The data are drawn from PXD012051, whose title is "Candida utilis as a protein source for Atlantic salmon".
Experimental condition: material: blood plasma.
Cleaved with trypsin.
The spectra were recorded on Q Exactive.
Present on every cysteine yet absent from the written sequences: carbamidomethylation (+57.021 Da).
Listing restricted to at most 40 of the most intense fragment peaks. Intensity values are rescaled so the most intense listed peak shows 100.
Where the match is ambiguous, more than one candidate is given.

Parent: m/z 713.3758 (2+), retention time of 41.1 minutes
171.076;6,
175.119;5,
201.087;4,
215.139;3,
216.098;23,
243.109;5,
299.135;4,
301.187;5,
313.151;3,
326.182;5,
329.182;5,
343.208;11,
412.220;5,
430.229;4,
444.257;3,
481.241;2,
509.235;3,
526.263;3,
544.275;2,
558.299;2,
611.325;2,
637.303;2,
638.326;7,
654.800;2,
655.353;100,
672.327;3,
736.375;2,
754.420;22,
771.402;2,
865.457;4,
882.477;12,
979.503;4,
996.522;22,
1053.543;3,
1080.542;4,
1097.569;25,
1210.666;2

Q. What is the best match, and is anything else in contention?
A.
1. SGALTNQVPNTPAR - 99%

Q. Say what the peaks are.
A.
  175.119 y1+
  343.208 y3+
  444.257 y4+
  558.299 y5+
  655.353 y6+
  754.420 y7+
  882.477 y8+
  996.522 y9+
  1097.569 y10+
  216.098 b3+
  329.182 b4+
  430.229 b5+
  544.275 b6+
  672.327 b7+
  771.402 b8+
  326.182 y3-NH3+
  638.326 y6-NH3+
  865.457 y8-NH3+
  979.503 y9-NH3+
  1080.542 y10-NH3+
  412.220 b5-H2O+
  526.263 b6-H2O+
  301.187 a4+
  215.139 int LT
  243.109 int NQ
  313.151 int PNT
  481.241 int PNTPA

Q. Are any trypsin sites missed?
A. The peptide contains none.

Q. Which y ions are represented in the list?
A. y1, y3, y4, y5, y6, y7, y8, y9 and y10.

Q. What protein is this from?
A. Complement C3 isoform X1 (LOC106564830, A0A1S3L7F1), residues 954 to 967.